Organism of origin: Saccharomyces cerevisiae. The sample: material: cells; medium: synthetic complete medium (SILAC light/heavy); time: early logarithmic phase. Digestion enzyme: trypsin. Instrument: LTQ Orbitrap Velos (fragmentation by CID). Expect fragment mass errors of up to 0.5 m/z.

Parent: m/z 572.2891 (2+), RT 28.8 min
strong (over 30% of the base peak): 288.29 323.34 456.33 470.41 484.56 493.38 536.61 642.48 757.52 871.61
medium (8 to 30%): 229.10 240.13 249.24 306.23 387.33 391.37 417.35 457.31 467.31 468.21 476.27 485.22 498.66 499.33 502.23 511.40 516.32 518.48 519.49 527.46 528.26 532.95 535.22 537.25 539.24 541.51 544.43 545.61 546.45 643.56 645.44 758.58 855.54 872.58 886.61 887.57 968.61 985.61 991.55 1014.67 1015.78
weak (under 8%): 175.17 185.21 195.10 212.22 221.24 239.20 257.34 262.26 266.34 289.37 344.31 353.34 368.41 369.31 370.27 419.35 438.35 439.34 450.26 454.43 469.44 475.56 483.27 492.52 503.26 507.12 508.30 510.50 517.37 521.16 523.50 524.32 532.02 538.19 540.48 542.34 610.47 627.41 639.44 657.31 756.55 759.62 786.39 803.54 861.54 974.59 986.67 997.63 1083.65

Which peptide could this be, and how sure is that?
ASNNDATFGIK(+6.02) [98%]

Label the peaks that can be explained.
266.34	y2
323.34	y3
470.41	y4
642.48	y6
757.52	y7
871.61	y8
985.61	y9
493.38	y9++
387.33	b4
502.23	b5
991.55	b10
249.24	y2-NH3
968.61	y9-NH3
370.27	b4-NH3
485.22	b5-NH3
657.31	b7-NH3
974.59	b10-NH3
503.26	b5 iso1
643.56	y6 iso1
758.58	y7 iso1
872.58	y8 iso1
986.67	y9 iso1

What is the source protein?
Glucose-signaling factor 2 (GSF2, Q04697), residues 385 to 395.